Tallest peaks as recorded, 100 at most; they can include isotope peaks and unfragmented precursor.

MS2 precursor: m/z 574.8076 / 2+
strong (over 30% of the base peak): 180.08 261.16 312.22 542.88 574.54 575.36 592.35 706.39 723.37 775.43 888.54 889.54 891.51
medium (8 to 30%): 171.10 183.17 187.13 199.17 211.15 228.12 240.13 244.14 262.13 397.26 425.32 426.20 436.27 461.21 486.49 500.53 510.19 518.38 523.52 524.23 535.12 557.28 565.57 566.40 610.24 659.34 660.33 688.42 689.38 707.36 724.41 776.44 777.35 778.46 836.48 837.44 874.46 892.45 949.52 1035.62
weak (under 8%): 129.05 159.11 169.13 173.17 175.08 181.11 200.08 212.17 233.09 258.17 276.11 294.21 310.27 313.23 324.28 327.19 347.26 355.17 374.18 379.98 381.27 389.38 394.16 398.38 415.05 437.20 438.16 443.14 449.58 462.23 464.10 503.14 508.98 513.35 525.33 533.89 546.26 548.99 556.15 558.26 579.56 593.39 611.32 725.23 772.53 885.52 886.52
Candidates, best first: {"IM(ox)LSNINATR": "99%"}
Modified residues: oxidation on M2; Formula: C47H85N15O16S; Calculated mass: 1147.6019 Da; Intensity explained: 23%; Cleavages seen: 6 of 9; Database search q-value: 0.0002; Protein match: cellulase (Ccel_0428, B8I5Z4); Protein positions: 633-642; Residues the ladder does not order: S4-N7
Peak annotations: 175.08 y1 +R, 276.11 y2 +T, 347.26 y3 +A, 775.43 y7, 888.54 y8 +L, 1035.62 y9 +M(ox), 518.38 y9^2, 261.16 b2 +IM(ox), 374.18 b3 +L, 258.17 y2-H2O, 557.28 b5-H2O, 233.09 a2, 461.21 y4 or b4, 688.42 y6 or b6, 776.44 y7 isotope, 889.54 y8 isotope

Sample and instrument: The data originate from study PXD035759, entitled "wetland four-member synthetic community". The sample was digested using trypsin. Instrument used: LTQ Orbitrap Elite. Fragmentation used: HCD. Low-resolution MS/MS; allow 0.5 m/z on fragment masses.